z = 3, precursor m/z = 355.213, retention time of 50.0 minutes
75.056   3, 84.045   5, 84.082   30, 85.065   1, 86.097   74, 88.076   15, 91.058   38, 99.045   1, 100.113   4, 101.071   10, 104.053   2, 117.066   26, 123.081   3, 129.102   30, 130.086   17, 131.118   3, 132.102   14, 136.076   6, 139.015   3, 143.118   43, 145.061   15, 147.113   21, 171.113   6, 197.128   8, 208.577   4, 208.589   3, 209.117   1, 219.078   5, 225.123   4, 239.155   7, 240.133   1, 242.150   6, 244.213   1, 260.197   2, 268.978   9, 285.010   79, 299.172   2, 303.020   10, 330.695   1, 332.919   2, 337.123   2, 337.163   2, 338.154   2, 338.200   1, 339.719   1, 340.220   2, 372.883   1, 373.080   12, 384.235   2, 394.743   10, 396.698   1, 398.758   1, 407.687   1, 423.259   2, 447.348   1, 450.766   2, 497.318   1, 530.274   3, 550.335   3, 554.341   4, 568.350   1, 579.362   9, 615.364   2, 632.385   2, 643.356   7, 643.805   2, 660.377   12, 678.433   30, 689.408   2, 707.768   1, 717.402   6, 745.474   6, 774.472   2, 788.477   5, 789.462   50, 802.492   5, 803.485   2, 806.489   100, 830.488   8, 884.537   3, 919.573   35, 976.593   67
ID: SGIQVRYLK, probability 0.99
Mods: none
Intensity explained: 64%
Protein match: AP-1 complex subunit mu-1 (AP1M1, Q9BXS5)
Position in protein: 388-396
Species: Homo sapiens
Precursor neutral mass: 1062.617 Da
Labelled peaks:
84.045 Imm-Q-NH3
84.082 Imm-K-NH3
86.097 Imm-L/I
101.071 Imm-Q
117.066 a2
129.102 y1-H2O
130.086 y1-NH3
136.076 Imm-Y
143.118 internal GI-CO
145.061 b2
147.113 y1
171.113 internal GI
240.133 b3-H2O
242.150 internal IQ
260.197 y2
299.172 internal GIQ
339.719 y5 2+
384.235 internal QVR
423.259 y3
497.318 internal IQVR
579.362 y4
678.433 y5
789.462 y6-NH3
806.489 y6
919.573 y7
976.593 y8

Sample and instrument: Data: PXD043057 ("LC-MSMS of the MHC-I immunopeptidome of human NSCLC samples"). Sample from Homo sapiens. Experimental condition: material: lung tumor tissue; clinical group: non-small cell lung carcinoma; extract: MHC class I immunoprecipitation (W6/32), eluted peptides. Proteolytic digestion was not part of the sample preparation. Run on orbitrap.